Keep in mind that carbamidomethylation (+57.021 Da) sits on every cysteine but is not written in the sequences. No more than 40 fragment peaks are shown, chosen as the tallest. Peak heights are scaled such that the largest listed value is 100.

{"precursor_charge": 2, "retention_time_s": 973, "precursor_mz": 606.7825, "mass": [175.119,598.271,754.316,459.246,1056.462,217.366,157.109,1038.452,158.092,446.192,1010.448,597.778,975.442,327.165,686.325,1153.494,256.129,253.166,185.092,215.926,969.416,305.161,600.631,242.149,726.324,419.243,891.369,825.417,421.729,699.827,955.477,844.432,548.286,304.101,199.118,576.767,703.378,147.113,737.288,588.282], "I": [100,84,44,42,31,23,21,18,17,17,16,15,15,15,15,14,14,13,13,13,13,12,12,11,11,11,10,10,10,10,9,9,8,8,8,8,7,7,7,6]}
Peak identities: {"y1": 175.119, "prec-NH3++": 598.271, "b6": 754.316, "y3": 459.246, "y8": 1056.462, "y1-H2O": 157.109, "b8": 1038.452, "y1-NH3": 158.092, "b7++": 446.192, "a8": 1010.448, "prec-H2O++": 597.778, "y7": 969.416, "y2-NH3": 305.161, "a6": 726.324, "b7": 891.369, "b6-NH3": 737.288, "y4": 588.282}
Matches: {"RSYSMEHFR": "99%"}
Mods: none
Formula: C52H77N17O15S
Monoisotopic mass: 1211.5506 Da
Precursor error: -0.1 ppm
Explained intensity: 64%
Taxon: Bos taurus
Observed mass: 1211.550 Da
Order not fixed by the main ion series: Y3-M5

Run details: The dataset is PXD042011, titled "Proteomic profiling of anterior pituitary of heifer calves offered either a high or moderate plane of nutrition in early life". In terms of species, the sample is from Bos taurus. Recorded for this sample: material: anterior pituitary; time: 21 weeks of age. Digestion was done with trypsin. Acquisition details: instrument Q Exactive HF, fragmentation HCD.